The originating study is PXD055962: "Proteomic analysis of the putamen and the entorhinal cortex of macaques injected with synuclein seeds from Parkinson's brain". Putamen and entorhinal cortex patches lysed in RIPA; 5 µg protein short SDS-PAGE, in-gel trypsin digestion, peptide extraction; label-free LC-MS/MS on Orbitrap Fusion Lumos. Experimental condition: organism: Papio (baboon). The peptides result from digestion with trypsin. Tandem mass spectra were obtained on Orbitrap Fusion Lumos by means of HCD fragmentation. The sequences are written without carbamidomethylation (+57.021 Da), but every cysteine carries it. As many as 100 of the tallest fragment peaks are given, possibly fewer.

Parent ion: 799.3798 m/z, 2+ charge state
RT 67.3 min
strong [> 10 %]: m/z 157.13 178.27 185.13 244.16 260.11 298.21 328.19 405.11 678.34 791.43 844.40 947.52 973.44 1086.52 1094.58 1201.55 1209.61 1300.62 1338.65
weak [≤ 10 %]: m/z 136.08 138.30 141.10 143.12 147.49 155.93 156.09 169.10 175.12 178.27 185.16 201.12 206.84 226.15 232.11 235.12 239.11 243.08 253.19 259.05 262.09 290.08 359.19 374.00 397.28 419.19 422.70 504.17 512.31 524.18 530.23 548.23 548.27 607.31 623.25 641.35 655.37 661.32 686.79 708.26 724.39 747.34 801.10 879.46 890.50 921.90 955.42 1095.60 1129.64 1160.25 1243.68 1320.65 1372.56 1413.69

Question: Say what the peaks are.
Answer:
244.16: y2
359.19: y3
607.31: y5
678.34: y6
791.43: y7
890.50: y8
947.52: y9
1094.58: y10
1209.61: y11
1338.65: y12
260.11: b2
504.17: b4
708.26: b6
226.15: y2-18
661.32: y6-17
1320.65: y12-18
973.44: b9-18
232.11: a2
405.11: internal CED
419.19: internal DFGV

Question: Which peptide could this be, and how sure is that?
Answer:
  VCEDFGVIATFDPK [99%]